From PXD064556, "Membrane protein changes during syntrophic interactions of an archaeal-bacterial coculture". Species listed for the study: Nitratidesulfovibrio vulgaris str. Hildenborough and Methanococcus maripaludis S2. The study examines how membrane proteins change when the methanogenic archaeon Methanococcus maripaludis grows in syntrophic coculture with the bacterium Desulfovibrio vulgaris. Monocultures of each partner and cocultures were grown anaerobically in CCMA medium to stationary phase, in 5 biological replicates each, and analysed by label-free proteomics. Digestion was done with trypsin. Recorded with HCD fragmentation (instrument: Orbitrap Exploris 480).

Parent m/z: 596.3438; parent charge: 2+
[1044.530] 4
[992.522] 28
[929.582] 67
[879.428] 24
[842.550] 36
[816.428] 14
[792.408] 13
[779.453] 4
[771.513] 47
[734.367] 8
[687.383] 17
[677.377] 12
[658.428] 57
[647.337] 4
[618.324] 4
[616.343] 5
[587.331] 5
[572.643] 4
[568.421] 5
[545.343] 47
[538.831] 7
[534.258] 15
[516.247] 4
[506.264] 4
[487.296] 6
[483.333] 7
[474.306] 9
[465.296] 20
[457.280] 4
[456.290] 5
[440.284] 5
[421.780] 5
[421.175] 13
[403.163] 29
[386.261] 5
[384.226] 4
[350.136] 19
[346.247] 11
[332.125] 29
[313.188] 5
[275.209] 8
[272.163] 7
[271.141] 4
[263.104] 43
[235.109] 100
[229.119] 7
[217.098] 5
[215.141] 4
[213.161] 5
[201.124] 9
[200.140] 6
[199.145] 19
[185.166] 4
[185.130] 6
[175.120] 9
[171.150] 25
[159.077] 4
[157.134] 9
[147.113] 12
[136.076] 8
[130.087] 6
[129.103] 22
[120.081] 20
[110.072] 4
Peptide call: DFSALIAQAKK
Posterior probability: 0.99
Molecular formula: C54H90N14O16 | Error: +6.0 ppm | Backbone bonds with an ion: 10 of 10 | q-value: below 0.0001 | Protein's organism: Nitratidesulfovibrio vulgaris | Neutral mass: 1190.673 Da | Order not fixed by the main ion series: none
Ion assignments: imm F (120.081) | y1-H2O (129.103) | y1-NH3 (130.087) | y1 (147.113) | AL-CO internal (157.134) | SA internal (159.077) | AL internal (185.130) | AK internal (200.140) | a2 (235.109) | b2 (263.104) | AQA internal (271.141) | SAL internal (272.163) | y2 (275.209) | IAQ internal (313.188) | b3-H2O (332.125) | y3 (346.247) | b3 (350.136) | IAQA internal (384.226) | y7(2+) (386.261) | b4-H2O (403.163) | b4 (421.175) | y8(2+) (421.780) | y9-H2O(2+) (456.290) | y4-NH3 (457.280) | y9(2+) (465.296) | y4 (474.306) | a5 (506.264) | b5-H2O (516.247) | b5 (534.258) | y10(2+) (538.831) | y5 (545.343) | y6 (658.428) | y7 (771.513) | y8 (842.550) | y9 (929.582)